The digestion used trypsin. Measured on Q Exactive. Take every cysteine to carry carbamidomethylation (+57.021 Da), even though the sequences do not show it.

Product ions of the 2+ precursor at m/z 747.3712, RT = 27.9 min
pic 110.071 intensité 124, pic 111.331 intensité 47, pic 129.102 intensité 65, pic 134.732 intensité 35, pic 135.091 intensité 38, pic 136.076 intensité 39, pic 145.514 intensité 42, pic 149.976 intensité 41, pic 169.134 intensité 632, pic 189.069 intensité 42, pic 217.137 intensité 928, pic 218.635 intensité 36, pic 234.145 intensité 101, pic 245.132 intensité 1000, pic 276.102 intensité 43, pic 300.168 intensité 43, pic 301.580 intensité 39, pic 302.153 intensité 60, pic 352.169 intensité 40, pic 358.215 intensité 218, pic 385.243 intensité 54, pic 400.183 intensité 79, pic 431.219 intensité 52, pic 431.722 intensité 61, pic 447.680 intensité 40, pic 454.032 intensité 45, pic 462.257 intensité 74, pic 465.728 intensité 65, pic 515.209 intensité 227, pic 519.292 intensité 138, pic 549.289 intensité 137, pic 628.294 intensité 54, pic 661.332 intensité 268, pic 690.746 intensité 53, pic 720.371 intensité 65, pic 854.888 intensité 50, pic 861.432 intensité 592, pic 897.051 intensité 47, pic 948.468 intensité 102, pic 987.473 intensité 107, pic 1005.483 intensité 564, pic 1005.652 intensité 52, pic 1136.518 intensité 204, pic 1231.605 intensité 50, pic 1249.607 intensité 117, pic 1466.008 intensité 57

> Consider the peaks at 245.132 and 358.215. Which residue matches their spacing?
The gap comes to 113.083. The residue that fits is leucine or isoleucine (L/I), residue mass 113.084.

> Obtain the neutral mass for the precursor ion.
From (m/z − 1.00728) × 2 we get 1492.728 Da.

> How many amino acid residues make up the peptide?
Peptide length = 14 residues.

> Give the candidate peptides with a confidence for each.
{"LMLMGSPSQSDISK": "very high, 99%"}

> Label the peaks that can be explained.
129.102: y1-18, 189.069: internal MG, 217.137: a2, 234.145: y2, 245.132: b2, 276.102: internal MGS, 302.153: internal LMG, 358.215: b3, 400.183: internal SPSQ, 431.219: y8(2+), 462.257: y4, 465.728: y9-18(2+), 515.209: internal PSQSD, 549.289: y5, 628.294: internal PSQSDI, 861.432: y8, 948.468: y9, 987.473: y10-18, 1005.483: y10, 1136.518: y11, 1231.605: y12-18, 1249.607: y12

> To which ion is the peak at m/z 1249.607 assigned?
That peak, m/z 1249.607, is y12: the last 12 residues (LMGSPSQSDISK), charge 1+.

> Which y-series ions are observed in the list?
y2, y4, y5, y8, y9, y10, y11 and y12.

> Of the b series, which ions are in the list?
b2 and b3.

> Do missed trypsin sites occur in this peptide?
Missed cleavages: none.